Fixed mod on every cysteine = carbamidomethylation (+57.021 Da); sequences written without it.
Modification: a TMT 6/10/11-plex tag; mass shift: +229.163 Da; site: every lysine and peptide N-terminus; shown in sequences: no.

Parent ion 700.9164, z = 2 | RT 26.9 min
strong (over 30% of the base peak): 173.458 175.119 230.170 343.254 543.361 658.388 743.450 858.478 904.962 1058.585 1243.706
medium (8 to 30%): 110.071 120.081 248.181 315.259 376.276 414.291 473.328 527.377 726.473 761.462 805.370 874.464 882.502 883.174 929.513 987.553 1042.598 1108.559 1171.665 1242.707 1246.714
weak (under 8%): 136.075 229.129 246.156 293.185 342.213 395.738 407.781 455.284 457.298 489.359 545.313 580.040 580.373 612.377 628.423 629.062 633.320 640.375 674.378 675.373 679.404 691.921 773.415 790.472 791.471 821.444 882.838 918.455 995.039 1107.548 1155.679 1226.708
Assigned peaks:
mz,ion
175.119,y1
246.156,y2
543.361,y5
658.388,y6
773.415,y7
874.464,y8
987.553,y9
1058.585,y10
343.254,b1
414.291,b2
527.377,b3
628.423,b4
743.450,b5
858.478,b6
929.513,b7
1042.598,b8
1155.679,b9
229.129,y2-NH3
342.213,y3-NH3
315.259,a1
230.170,intact tag
Peptide: IALTDN[Deamidated]ALIAR (confident)
Error: -3.9 ppm
Neutral mass: 1399.818 Da

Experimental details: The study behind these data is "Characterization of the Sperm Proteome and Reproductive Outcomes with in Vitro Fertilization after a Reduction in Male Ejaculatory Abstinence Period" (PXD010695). The material is from Homo sapiens. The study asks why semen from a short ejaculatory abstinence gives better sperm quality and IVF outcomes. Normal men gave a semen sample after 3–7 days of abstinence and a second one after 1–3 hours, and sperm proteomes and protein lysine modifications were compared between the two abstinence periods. Experimental condition: material: sperm from semen; clinical group: normal. Digestion: trypsin. Which instrument and fragmentation? Orbitrap Fusion and HCD.